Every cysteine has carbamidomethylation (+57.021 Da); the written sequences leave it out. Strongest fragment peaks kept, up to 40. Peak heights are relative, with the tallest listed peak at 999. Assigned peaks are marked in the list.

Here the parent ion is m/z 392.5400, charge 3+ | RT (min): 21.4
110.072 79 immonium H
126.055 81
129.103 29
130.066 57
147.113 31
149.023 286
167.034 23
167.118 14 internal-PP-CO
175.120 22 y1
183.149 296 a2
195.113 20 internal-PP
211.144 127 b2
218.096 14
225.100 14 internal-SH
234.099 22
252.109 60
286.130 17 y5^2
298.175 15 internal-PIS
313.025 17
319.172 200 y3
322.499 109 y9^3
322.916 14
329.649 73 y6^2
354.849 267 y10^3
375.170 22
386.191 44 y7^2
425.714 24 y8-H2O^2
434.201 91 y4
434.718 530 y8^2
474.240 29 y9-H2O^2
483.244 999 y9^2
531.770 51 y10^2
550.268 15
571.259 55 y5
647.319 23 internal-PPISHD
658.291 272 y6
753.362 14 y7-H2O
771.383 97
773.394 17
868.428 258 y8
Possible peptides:
- LPPPISHDGSR	highly likely
Backbone bonds with an ion: 9 of 10 | Protein match: Synaptotagmin-17 (SYT17, Q9BSW7) | Location: 211-221

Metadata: In terms of species, the sample is from Homo sapiens. Fragmentation was done with HCD.